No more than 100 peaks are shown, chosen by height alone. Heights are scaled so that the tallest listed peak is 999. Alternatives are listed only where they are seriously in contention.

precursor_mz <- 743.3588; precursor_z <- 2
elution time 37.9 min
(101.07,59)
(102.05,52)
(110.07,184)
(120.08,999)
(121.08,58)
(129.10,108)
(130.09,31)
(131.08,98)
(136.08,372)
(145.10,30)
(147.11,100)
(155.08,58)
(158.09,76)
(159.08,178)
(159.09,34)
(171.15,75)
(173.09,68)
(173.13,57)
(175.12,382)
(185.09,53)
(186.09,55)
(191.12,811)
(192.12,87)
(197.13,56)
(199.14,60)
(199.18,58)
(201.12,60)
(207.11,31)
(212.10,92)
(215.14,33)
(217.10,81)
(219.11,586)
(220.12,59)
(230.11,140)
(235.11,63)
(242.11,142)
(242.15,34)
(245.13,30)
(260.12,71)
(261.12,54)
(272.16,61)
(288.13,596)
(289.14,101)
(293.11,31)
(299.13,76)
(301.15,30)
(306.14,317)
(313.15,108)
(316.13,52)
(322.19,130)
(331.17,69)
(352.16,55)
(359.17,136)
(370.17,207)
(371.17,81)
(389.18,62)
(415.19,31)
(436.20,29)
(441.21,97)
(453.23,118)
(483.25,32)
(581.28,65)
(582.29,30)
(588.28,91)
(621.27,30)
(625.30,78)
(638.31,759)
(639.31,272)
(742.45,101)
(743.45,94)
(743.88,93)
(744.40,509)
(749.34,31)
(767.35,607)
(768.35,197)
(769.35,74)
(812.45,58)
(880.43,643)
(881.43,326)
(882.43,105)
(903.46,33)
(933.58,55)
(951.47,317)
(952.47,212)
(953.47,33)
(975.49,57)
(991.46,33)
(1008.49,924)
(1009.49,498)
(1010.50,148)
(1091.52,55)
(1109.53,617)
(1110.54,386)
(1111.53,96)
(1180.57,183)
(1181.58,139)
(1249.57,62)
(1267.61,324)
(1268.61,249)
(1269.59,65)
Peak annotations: imm F = 120.08, y9 = 1008.49, a2 = 191.12, y5 = 638.31, y7 = 880.43, y10 = 1109.53, y6 = 767.35, b3-H2O = 288.13, b2 = 219.11, y9 M+1 = 1009.49, y10 M+1 = 1110.54, y1 = 175.12, y7 M+1 = 881.43, y12 = 1267.61, b3 = 306.14, y8 = 951.47, y5 M+1 = 639.31, y12 M+1 = 1268.61, y8 M+1 = 952.47, y6 M+1 = 768.35, y11 = 1180.57, internal-SA = 159.08, y9 M+2 = 1010.50, internal-SAT-H2O = 242.11, internal-ATG = 230.11, y11 M+1 = 1181.58, b4-H2O = 359.17, y2 = 322.19, y3 = 453.23, y7 M+2 = 882.43, b3-H2O M+1 = 289.14, internal-SA-CO = 131.08, y10 M+2 = 1111.53, internal-ATG-H2O = 212.10, b7-H2O = 588.28, a2 M+1 = 192.12, internal-FS-H2O = 217.10, y12-H2O++ = 625.30, y1-NH3 = 158.09, y6 M+2 = 769.35, internal-SAT = 260.12, internal-AT = 173.09, y4 = 581.28, internal-FS = 235.11, b2 M+1 = 220.12, imm Q = 101.07, imm F M+1 = 121.08, internal-AT-H2O = 155.08, internal-GQ = 186.09, imm E = 102.05, internal-GAL = 242.15, y9-NH3 = 991.46, y8 M+2 = 953.47, internal-FS-CO = 207.11, y6-H2O = 749.34, internal-AT-CO = 145.10, y5-NH3 = 621.27, internal-ATGA = 301.15, y4 M+1 = 582.29, y3-NH3 = 436.20
Assignment: AFSATGALEGQMFR (99%)
Elemental formula: C65H100N18O20S | Calculated monoisotopic mass: 1484.7082 Da | Precursor error: -3.5 ppm | Neutral mass: 1484.703 Da | Order taken from the database: A1-F2

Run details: Organism(s): Homo sapiens. Sample details: run type: fraction series; strain: HCCLM3; material: cells; health: hepatocellular carcinoma; method: Q Exactive, data-dependent LC-MS/MS. Fragmentation by HCD.